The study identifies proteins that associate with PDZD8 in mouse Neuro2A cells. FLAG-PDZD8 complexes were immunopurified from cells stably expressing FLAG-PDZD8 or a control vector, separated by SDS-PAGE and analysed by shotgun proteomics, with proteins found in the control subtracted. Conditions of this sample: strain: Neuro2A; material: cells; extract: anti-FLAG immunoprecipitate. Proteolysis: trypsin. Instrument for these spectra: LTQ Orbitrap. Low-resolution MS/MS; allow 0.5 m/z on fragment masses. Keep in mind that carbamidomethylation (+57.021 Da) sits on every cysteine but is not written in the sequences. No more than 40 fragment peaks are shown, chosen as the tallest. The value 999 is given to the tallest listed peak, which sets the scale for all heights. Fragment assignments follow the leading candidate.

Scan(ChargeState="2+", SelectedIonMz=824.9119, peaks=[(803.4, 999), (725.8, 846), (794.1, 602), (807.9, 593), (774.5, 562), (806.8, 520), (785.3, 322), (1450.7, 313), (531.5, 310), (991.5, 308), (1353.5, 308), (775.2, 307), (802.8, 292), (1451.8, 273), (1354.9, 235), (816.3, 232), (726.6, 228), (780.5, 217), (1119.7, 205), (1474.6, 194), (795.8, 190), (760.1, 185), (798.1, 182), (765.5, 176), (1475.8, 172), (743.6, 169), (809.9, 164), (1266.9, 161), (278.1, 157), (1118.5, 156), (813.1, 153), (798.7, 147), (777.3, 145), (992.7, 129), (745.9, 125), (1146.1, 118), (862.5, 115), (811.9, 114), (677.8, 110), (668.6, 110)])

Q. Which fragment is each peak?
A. 531.5 = y4 | 862.5 = y7 | 991.5 = y8 | 1119.7 = y9 | 1353.5 = y11 | 1450.7 = y12 | 725.8 = y12 2+ | 774.5 = y13 2+ | 1118.5 = b10 | 1474.6 = b13 | 668.6 = y11-H2O 2+ | 765.5 = y13-H2O 2+ | 278.1 = b3-H2O | 1451.8 = y12 isotope | 1475.8 = b13 isotope

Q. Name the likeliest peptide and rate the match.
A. TPPSFKEESDKIDR (prob. 0.99)

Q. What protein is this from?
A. Probable helicase senataxin (Setx, A2AKX3), residues 614 to 627.

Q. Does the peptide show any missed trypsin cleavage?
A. The enzyme failed to cut after K6 and K11, giving a count of 2.

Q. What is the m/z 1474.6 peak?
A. m/z 1474.6 is assigned as b13, that is, the first 13 residues (TPPSFKEESDKID), charge 1+.

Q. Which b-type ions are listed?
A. b10 and b13.